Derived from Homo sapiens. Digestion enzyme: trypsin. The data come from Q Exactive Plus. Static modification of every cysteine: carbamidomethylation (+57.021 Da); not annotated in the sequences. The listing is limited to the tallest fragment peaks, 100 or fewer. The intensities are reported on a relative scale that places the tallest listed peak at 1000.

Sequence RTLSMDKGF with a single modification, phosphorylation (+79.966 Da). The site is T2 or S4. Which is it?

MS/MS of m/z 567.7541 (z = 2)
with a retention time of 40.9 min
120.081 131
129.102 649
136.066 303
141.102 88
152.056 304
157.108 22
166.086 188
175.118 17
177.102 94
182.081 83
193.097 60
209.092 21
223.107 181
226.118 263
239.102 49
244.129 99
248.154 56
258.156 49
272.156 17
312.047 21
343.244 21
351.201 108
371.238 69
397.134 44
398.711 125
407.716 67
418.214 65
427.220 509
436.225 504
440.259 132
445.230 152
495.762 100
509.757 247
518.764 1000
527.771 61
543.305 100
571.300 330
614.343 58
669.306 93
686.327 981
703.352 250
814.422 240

So it is S4: RTLS[Phospho]MDKGF. b(2) at 258.156 and b(3) at 371.238 can be explained by S4 but not by T2.

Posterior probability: 0.99
What each peak is:
166.086 → y(1)
223.107 → y(2)
351.201 → y(3)
258.156 → b(2)
371.238 → b(3)
440.259 → b(4)-H3PO4
571.300 → b(5)-H3PO4
686.327 → b(6)-H3PO4
814.422 → b(7)-H3PO4
407.716 → b(7)-H3PO4++
436.225 → b(8)-H3PO4++
343.244 → a(3)
518.764 → parent-H3PO4++
244.129 → int(DK)
120.081 → imm F